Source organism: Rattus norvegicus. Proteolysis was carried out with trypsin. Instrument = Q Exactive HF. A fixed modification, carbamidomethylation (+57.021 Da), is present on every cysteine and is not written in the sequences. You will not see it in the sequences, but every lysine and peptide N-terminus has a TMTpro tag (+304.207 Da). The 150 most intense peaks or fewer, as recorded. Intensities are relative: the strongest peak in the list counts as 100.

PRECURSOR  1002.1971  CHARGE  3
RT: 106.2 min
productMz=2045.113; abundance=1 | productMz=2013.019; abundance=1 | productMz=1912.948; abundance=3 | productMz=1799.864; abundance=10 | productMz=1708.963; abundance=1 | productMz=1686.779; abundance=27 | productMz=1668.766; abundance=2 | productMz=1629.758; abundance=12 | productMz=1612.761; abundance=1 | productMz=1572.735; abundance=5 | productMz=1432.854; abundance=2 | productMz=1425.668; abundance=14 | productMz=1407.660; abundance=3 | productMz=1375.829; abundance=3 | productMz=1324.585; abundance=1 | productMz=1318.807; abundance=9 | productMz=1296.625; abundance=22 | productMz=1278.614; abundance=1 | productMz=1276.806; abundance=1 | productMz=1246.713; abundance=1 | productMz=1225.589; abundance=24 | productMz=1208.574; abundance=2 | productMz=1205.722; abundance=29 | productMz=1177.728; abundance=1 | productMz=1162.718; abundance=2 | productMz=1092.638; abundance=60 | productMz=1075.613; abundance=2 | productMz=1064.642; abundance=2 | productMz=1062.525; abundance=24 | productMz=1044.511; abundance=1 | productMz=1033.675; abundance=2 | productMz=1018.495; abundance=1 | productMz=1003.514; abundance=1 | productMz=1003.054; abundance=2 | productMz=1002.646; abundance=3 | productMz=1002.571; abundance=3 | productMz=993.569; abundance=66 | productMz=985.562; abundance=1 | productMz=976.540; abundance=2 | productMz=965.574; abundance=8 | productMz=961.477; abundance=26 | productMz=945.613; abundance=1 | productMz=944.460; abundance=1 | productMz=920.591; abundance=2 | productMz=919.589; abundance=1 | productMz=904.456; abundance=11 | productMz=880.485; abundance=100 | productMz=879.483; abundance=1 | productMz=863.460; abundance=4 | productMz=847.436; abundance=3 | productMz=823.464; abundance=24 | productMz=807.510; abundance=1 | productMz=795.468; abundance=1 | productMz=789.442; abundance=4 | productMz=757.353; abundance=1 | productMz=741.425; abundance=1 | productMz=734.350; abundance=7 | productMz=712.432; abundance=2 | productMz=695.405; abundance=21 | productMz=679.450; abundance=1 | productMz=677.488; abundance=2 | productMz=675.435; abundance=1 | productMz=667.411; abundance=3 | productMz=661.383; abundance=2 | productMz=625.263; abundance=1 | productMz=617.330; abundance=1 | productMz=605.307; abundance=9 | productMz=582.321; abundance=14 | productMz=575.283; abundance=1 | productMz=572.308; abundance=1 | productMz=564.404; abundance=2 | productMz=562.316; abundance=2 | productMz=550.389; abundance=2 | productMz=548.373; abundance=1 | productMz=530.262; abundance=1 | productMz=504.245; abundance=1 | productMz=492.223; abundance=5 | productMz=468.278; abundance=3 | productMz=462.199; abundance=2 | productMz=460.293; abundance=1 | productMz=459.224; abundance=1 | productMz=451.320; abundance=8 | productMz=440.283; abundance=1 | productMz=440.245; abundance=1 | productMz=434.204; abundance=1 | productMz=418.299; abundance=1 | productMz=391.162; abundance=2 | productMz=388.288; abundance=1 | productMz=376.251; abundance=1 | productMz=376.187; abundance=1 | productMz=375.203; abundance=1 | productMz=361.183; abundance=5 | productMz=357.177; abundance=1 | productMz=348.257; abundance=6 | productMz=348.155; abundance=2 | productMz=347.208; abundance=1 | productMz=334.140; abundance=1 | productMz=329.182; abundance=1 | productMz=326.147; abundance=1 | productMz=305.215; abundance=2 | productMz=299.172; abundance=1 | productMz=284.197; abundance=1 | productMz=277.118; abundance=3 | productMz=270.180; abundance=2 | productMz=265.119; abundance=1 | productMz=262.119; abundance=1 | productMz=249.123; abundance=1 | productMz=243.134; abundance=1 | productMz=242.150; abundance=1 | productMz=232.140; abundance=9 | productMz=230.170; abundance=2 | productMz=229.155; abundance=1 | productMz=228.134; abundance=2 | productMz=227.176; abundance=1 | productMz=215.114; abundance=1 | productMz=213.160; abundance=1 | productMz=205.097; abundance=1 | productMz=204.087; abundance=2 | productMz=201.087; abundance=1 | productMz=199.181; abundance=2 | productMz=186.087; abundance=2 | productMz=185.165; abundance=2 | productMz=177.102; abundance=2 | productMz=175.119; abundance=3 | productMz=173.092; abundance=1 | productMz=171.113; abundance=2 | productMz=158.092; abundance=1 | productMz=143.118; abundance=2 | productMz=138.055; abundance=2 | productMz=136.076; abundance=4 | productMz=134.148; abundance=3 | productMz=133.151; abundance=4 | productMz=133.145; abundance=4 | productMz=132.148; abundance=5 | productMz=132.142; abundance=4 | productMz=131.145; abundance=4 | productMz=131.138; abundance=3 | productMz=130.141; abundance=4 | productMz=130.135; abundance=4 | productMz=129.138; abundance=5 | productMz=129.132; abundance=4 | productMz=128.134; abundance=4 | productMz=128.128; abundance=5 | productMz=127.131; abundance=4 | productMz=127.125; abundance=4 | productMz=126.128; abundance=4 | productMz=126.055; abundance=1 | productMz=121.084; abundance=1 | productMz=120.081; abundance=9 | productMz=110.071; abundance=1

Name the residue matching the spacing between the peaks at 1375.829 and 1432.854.
They sit 57.025 apart, and that matches glycine (G) (residue mass 57.021).

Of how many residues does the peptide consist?
25 residues.

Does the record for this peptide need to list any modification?
No, none.

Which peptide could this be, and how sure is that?
YNIQGLVIIGGFEAYTGGLELMEGR (secure)

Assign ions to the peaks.
880.485 (b5), 993.569 (b6), 1092.638 (b7), 1205.722 (b8), 1686.779 (y16), 961.477 (y9), 1225.589 (y11), 1062.525 (y10), 823.464 (b4), 1296.625 (y12), 695.405 (b3), 1425.668 (y13), 582.321 (b2), 1629.758 (y15), 904.456 (y8), 1799.864 (y17), 1318.807 (b9), 605.307 (y5), 120.081 (imm(F)), 232.140 (y2), 965.574 (a6), 734.350 (y6), 132.148 (reporter), 1572.735 (y14), 128.128 (reporter), 129.138 (reporter), 492.223 (y4), 361.183 (y3), 133.145 (reporter), 128.134 (reporter), 131.145 (reporter), 133.151 (reporter), 127.125 (reporter), 130.135 (reporter), 863.460 (b5-NH3), 136.076 (imm(Y)), 127.131 (reporter), 129.132 (reporter), 132.142 (reporter), 130.141 (reporter), 126.128 (reporter), 175.119 (y1), 131.138 (reporter), 134.148 (reporter), 1912.948 (y18), 468.278 (b1), 277.118 (int FE), 667.411 (a3), 847.436 (y7), 1375.829 (b10), 1407.660 (y13-H2O), 1064.642 (a7), 1668.766 (y16-H2O), 391.162 (int GGFE), 348.155 (int FEA), 228.134 (int NI), 270.180 (int GLV), 186.087 (int QG), 185.165 (int LV-CO), 177.102 (int GF-CO), 143.118 (int GL-CO), 976.540 (b6-NH3), 1075.613 (b7-NH3), 199.181 (int II-CO), 171.113 (int GL), 305.215 (intact tag), 1432.854 (b11), 158.092 (y1-NH3), 299.172 (int IQG), 205.097 (int GF), 1278.614 (y12-H2O), 334.140 (int GFE), 1044.511 (y10-H2O), 262.119 (int GGF), 213.160 (int LV), 795.468 (a4), 375.203 (int IGGF), 227.176 (int II), 284.197 (int IIG), 1177.728 (a8), 121.084 (imm(F) isotope), 329.182 (int TGGL), 440.283 (a1), 215.114 (y2-NH3), 944.460 (y9-NH3), 201.087 (int EA), 265.119 (int YT), 242.150 (int IQ), 357.177 (int GGLE), 243.134 (int LE), 249.123 (int FE-CO), 1708.963 (b13), 173.092 (int EA-CO)

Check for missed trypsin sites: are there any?
Zero missed sites.

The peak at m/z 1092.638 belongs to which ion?
The peak at m/z 1092.638 comes from b7, that is, the first 7 residues (YNIQGLV), charge 1+.

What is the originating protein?
ATP-dependent 6-phosphofructokinase, muscle type (Pfkm, P47858), residues 488 to 512.